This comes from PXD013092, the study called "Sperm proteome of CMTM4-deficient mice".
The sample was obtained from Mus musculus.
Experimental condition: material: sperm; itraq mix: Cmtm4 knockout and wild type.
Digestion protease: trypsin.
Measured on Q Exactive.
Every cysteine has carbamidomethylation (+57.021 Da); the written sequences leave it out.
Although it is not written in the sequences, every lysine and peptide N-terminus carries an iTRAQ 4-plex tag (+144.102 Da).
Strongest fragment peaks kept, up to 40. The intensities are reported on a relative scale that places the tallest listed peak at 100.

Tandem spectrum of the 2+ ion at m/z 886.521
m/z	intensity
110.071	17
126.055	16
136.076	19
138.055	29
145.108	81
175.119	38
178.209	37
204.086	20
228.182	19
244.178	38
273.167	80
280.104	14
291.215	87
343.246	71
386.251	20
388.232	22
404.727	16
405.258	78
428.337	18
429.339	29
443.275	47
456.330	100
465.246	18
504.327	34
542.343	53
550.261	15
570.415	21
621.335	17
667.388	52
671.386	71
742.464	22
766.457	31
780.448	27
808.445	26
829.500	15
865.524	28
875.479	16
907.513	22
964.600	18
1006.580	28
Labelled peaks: {"291.215": "y1+", "405.258": "y2+", "504.327": "y3+", "667.388": "y4+", "766.457": "y5+", "865.524": "y6+", "964.600": "y7+", "273.167": "b1+", "386.251": "b2+", "443.275": "b3+", "542.343": "b4+", "671.386": "b5+", "808.445": "b6+", "404.727": "b6++", "907.513": "b7+", "1006.580": "b8+", "388.232": "y2-NH3+", "780.448": "a6+", "465.246": "VEHV internal", "110.071": "immonium H", "136.076": "immonium Y", "145.108": "cleaved tag"}
Putative peptide: QIGVEHVVVYVNK, probability 0.99
Mods: only the fixed ones; Theoretical neutral mass: 1771.0236 Da; Explained intensity: 62%; Taxon: Mus musculus